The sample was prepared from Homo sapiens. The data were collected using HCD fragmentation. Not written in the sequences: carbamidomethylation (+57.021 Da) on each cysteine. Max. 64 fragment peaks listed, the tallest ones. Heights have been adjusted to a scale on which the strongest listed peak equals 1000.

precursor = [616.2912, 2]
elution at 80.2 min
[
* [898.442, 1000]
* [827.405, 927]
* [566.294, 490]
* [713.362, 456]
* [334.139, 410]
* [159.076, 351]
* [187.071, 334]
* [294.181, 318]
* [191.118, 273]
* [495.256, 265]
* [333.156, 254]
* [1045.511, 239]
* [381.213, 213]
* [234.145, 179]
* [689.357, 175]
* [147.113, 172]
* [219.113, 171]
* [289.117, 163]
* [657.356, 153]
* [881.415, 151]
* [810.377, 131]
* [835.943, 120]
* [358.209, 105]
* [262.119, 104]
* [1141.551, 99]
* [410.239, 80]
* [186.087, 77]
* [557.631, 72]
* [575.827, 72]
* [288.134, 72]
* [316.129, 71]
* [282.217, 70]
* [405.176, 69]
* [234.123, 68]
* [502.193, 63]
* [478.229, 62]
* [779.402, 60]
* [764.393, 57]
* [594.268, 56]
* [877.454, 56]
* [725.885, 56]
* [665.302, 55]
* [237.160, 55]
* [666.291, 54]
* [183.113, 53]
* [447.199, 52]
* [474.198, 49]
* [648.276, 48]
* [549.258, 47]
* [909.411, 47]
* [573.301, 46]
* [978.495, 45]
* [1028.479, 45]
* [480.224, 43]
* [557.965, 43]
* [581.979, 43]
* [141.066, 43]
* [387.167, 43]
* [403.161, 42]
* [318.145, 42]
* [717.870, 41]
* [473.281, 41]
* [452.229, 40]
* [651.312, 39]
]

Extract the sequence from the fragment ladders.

At charge 2+, a precursor m/z of 616.2912 gives a neutral mass of 1230.568 Da.

Here is the y series, read from the C-terminus and starting from water plus a proton (19.018):
y1 147.113: +128.095 = K
y2 234.145: +87.032 = S
y3 381.213: +147.068 = F
y4 495.256: +114.043 = N
y5 566.294: +71.038 = A
y6 713.362: +147.068 = F
y7 827.405: +114.043 = N
y8 898.442: +71.037 = A
y9 1045.511: +147.069 = F
From the final y ion to the full peptide (MH+): 186.06 = a gap consistent with W, or A + D, or E + G

b fragments, read from the N-terminus, starting with one proton (1.007):
b(n) 187.071: +186.064 = a gap consistent with W, or A + D, or E + G
b(n) 334.139: +147.068 = F
b(n) 405.176: +71.037 = A
b(n) 666.291: +261.115 = a gap consistent with F + N

These singly charged ions give only part of the sequence: [186.064 Da]FANFANFSK.

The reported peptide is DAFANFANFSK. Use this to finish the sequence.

186.064: DA, 186.064 by calculation
Whole peptide: calculated 1230.567 Da, measured 1230.568.

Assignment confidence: 0.99
Labelled peaks: 147.113: y1, 159.076: a2, 186.087: int(AN), 187.071: b2, 191.118: int(AF-CO), 219.113: int(AF), 234.123: int(NF-CO), 234.145: y2, 262.119: int(NF), 316.129: b3-H2O, 333.156: int(FAN), 334.139: b3, 381.213: y3, 387.167: b4-H2O, 405.176: b4, 447.199: int(NFAN), 478.229: y4-NH3, 480.224: int(FANF), 495.256: y4, 502.193: b5-NH3, 566.294: y5, 648.276: b6-H2O, 666.291: b6, 713.362: y6, 810.377: y7-NH3, 827.405: y7, 881.415: y8-NH3, 898.442: y8, 1028.479: y9-NH3, 1045.511: y9